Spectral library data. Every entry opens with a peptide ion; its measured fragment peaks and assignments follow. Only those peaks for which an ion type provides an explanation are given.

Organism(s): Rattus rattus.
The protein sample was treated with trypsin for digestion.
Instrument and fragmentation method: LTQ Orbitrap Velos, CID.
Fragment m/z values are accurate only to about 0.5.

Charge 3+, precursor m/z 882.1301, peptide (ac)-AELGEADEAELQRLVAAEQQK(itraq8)
BEGIN PEAKS
- 328.3, 0.077 a3
- 356.2, 0.161 b3
- 413.3, 0.103 b4
- 451.4, 0.372 y1
- 529.3, 0.108 b10++
- 542.2, 0.152 b5
- 562.4, 0.434 y2-NH3
- 579.4, 0.215 y2
- 613.5, 0.082 b6
- 690.5, 0.193 y3-NH3
- 707.6, 0.397 y3
- 836.6, 0.160 y4
- 907.8, 0.259 y5
- 978.7, 1.000 y6
- 979.8, 0.222 y6 isotope
- 1057.7, 0.097 b10
- 1077.8, 0.106 y7
- 1738.1, 0.094 b16
END PEAKS
Confidence in the match: very strong, 99%

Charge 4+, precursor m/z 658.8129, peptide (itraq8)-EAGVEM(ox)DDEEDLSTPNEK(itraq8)
BEGIN PEAKS
- 396.5, 1.000 y4++
- 434.3, 0.786 b1
- 447.0, 0.397 y5++
- 451.4, 0.418 y1
- 505.3, 0.304 b2
- 562.3, 0.673 b3
- 580.5, 0.351 y2
- 661.4, 0.391 b4
- 694.5, 0.280 y3
- 713.6, 0.223 b10++
- 733.6, 0.171 y10++
- 771.2, 0.399 b11++
- 790.5, 0.207 b5
- 791.5, 0.687 y4
- 792.6, 0.322 y4 isotope
- 827.4, 0.138 b12++
- 871.1, 0.212 b13++
END PEAKS
Confidence in the match: very strong, 99%